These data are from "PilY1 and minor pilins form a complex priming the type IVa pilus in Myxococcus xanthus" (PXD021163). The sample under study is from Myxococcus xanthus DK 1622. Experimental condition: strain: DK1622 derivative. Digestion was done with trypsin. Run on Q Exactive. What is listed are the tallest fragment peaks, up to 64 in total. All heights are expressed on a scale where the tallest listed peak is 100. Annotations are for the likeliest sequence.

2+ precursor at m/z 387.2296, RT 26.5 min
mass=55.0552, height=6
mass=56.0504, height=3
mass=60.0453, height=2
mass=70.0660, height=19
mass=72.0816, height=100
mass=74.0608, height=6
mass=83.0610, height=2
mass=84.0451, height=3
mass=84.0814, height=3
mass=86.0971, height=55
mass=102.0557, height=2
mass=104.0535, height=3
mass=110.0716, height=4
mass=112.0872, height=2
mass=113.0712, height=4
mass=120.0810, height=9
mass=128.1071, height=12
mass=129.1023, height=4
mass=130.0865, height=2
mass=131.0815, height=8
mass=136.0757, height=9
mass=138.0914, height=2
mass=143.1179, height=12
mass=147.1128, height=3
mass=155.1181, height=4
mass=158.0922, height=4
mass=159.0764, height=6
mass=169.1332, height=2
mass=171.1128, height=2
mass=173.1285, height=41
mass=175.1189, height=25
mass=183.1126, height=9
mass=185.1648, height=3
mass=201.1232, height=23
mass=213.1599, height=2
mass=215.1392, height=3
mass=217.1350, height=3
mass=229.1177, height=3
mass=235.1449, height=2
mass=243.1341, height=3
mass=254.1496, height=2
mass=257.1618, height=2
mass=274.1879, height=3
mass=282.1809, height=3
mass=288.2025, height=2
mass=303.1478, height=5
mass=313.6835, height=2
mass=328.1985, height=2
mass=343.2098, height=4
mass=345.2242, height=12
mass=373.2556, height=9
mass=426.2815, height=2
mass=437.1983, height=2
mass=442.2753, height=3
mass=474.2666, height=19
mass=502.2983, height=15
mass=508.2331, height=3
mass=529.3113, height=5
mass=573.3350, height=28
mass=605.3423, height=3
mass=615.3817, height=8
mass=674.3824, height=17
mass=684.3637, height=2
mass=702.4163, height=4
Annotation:
  175.1189 y1
  288.2025 y2
  345.2242 y3
  474.2666 y4
  573.3350 y5
  674.3824 y6
  201.1232 b2
  158.0922 y1-NH3
  328.1985 y3-NH3
  183.1126 b2-H2O
  282.1809 b3-H2O
  173.1285 a2
  143.1179 internal GL-CO
  171.1128 internal GL
  229.1177 internal VE
  72.0816 imm. V
  74.0608 imm. T
  84.0451 imm. E-H2O
  86.0971 imm. L/I
  102.0557 imm. E
  112.0872 imm. R-NH3
Leading candidate: VTVEGLR
Estimated confidence: secure, 99%
Modifications: none
Elemental formula: C33H60N10O11
Monoisotopic mass: 772.4443 Da
Error: +0.4 ppm
Intensity explained: 65%
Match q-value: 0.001
Source protein: Large ribosomal subunit protein uL24 (rplX, Q1D764)
Protein's organism: Myxococcus xanthus
Order not fixed by the main ion series: none